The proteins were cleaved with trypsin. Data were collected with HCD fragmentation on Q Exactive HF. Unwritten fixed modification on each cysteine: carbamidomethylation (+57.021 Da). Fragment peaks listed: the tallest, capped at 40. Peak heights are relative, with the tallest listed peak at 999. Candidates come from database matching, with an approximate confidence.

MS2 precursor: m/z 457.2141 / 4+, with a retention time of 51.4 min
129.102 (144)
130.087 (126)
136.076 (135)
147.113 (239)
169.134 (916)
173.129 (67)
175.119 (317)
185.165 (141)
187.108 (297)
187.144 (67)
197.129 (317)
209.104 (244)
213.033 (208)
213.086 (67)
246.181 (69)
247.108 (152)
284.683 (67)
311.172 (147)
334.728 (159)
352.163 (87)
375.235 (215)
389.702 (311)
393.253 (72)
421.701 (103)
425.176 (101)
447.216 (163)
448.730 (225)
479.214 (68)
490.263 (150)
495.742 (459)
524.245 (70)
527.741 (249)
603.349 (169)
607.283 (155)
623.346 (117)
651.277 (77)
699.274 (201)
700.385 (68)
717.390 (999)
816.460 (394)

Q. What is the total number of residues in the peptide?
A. It has 15 residues.

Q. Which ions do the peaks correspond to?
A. y1 +R at 175.119, y6²⁺ at 421.701, y7²⁺ +D at 479.214, y8²⁺ +P at 527.741, y8³⁺ at 352.163, b2 +AH at 209.104, b4 +TD at 425.176, b5 +V at 524.245, y6-CH4SO²⁺ at 389.702, y7-CH4SO²⁺ at 447.216, y8-CH4SO²⁺ at 495.742, b6-H2O at 607.283, immonium Y at 136.076

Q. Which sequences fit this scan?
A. AHTDVTFPDM(ox)SNYRR [secure, 99%]

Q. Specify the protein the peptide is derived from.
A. Cytochrome b-c1 complex subunit Rieske, mitochondrial (isp-1, O44512, Caenorhabditis elegans), residues 79 to 93.

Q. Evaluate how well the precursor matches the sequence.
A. theoretical_mz=457.2126; error=+3.3 ppm.

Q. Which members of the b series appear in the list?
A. b2, b4 and b5.

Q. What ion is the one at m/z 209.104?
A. m/z 209.104 is labelled b2, which refers to the first 2 residues (AH), charge 1+.